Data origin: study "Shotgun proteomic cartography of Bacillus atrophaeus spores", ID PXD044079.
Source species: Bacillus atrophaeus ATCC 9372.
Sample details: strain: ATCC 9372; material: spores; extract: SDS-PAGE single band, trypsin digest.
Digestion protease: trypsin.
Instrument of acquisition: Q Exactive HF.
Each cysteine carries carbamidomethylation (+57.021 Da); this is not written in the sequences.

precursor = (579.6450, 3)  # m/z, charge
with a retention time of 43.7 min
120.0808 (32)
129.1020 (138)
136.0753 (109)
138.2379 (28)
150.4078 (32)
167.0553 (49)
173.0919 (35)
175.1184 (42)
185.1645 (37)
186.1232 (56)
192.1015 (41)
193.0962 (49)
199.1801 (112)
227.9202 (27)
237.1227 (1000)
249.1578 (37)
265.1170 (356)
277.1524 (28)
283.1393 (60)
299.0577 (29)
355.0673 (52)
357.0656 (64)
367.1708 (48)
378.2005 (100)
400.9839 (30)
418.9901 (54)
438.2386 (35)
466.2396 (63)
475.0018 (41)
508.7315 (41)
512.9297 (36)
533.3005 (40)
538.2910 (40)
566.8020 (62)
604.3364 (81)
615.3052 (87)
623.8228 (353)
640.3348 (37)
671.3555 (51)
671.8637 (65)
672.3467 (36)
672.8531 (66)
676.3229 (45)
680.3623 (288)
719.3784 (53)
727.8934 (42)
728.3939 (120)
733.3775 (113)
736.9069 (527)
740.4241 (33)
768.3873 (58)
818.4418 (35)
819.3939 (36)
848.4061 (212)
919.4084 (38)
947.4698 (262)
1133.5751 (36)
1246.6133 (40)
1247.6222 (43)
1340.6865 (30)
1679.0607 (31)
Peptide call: TYLINGKVDEATREK - 0.99
PTMs: none
Theoretical neutral mass: 1735.9105 Da
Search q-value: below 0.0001
Protein match: Ribonuclease R (rnr, A0ABM5M0Y5)
Measured neutral mass: 1735.913 Da
Fragment ions:
120.0808 (32) ?
129.1020 (138) y1-H2O
136.0753 (109) imm(Y)
138.2379 (28) ?
150.4078 (32) ?
167.0553 (49) ?
173.0919 (35) int AT
175.1184 (42) ?
185.1645 (37) ?
186.1232 (56) int GK
192.1015 (41) ?
193.0962 (49) ?
199.1801 (112) ?
227.9202 (27) ?
237.1227 (1000) a2
249.1578 (37) int YL-CO
265.1170 (356) b2
277.1524 (28) int YL
283.1393 (60) ?
299.0577 (29) ?
355.0673 (52) ?
357.0656 (64) ?
367.1708 (48) ?
378.2005 (100) b3
400.9839 (30) ?
418.9901 (54) ?
438.2386 (35) ?
466.2396 (63) ?
475.0018 (41) ?
508.7315 (41) ?
512.9297 (36) ?
533.3005 (40) y4
538.2910 (40) y9(2+)
566.8020 (62) y10(2+)
604.3364 (81) y5
615.3052 (87) y11-NH3(2+)
623.8228 (353) y11(2+)
640.3348 (37) ?
671.3555 (51) y12-H2O(2+)
671.8637 (65) y12-NH3(2+)
672.3467 (36) ?
672.8531 (66) ?
676.3229 (45) ?
680.3623 (288) y12(2+)
719.3784 (53) ?
727.8934 (42) y13-H2O(2+)
728.3939 (120) y13-NH3(2+)
733.3775 (113) y6
736.9069 (527) y13(2+)
740.4241 (33) ?
768.3873 (58) ?
818.4418 (35) y14(2+)
819.3939 (36) ?
848.4061 (212) y7
919.4084 (38) ?
947.4698 (262) y8
1133.5751 (36) b10
1246.6133 (40) ?
1247.6222 (43) ?
1340.6865 (30) ?
1679.0607 (31) ?